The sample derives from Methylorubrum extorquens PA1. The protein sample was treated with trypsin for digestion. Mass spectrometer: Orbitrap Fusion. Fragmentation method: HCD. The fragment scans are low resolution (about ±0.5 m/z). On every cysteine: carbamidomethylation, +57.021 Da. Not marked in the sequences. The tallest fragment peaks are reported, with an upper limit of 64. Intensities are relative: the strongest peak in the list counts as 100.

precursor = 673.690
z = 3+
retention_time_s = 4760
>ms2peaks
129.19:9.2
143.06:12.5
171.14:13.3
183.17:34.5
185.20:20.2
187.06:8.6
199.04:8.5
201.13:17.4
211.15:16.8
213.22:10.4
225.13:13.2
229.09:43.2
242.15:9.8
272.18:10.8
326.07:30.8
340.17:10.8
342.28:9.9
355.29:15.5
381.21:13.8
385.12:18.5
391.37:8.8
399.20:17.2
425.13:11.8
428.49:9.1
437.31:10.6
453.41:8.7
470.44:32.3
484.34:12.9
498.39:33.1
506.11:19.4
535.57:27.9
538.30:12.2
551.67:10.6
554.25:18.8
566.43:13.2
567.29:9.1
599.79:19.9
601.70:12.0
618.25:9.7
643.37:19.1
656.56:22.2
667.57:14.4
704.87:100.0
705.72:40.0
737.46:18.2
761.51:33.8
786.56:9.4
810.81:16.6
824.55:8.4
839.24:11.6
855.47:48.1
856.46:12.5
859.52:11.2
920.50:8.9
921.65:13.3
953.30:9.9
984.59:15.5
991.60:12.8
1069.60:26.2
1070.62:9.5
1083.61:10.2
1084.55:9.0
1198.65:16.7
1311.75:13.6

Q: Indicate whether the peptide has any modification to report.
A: None.

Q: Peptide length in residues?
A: Number of residues: 18.

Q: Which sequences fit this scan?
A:
* LGVEVIPLDVEPDHSFPR (confidence 0.99)

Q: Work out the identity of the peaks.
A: 143.06 -> a(2), 171.14 -> b(2), 242.15 -> a(3), 272.18 -> y(2), 381.21 -> b(4)-H2O, 399.20 -> b(4), 428.49 -> y(7) 2+, 470.44 -> y(12) 3+, 498.39 -> b(5), 599.79 -> y(10) 2+, 643.37 -> y(5), 656.56 -> y(11) 2+, 704.87 -> y(12) 2+, 761.51 -> y(13) 2+, 855.47 -> y(7), 856.46 -> y(7) M+1, 984.59 -> y(8), 1083.61 -> y(9), 1198.65 -> y(10), 1311.75 -> y(11)

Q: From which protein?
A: Phosphomannomutase/phosphoglucomutase (KEC54_23145, A0AAX3WEF5), residues 220 to 237 (other genes whose proteins hold it: 2).

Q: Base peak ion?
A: Ion: y(12) 2+. m/z: 704.87. Corresponds to the last 12 residues (PLDVEPDHSFPR), charge 2+.